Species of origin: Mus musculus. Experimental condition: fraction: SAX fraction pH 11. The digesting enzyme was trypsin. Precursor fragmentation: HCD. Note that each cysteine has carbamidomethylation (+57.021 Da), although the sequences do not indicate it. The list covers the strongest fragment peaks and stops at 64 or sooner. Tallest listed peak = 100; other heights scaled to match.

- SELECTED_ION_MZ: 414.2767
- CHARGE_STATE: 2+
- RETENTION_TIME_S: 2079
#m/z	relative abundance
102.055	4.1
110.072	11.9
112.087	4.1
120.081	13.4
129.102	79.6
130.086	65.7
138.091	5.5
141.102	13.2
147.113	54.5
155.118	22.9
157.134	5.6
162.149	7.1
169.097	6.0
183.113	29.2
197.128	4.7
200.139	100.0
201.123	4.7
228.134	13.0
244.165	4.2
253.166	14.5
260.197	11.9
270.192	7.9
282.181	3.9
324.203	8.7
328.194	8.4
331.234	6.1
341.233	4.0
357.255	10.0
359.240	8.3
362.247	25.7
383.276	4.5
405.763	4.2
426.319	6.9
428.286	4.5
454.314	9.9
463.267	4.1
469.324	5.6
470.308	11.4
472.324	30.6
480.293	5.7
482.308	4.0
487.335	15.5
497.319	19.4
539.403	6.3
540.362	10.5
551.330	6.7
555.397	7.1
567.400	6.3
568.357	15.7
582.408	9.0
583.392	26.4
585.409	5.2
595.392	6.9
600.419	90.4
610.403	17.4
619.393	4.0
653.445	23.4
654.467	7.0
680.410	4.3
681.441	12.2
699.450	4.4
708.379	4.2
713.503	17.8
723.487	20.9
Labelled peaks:
147.113	y1 +K
260.197	y2 +L
331.234	y3 +A
487.335	y4 +R
600.419	y5 +L
713.503	y6 +L
357.255	y6(2+)
228.134	b2 +NL
497.319	b4 +LR
568.357	b5 +A
681.441	b6 +L
129.102	y1-H2O
130.086	y1-NH3
469.324	y4-H2O
470.308	y4-NH3
583.392	y5-NH3
480.293	b4-NH3
551.330	b5-NH3
200.139	a2
540.362	a5
653.445	a6
405.763	precursor-NH3(2+)
270.192	int LR
383.276	int LLR
454.314	int LLRA
112.087	Imm-R-NH3
Assignment: NLLRALK
Est. probability: 0.99
Elemental formula: C37H70N12O9 | Calculated mass: 826.5389 Da | Matched intensity: 64% | Backbone bonds with an ion: 6 of 6 | Order not shown by the fragments: none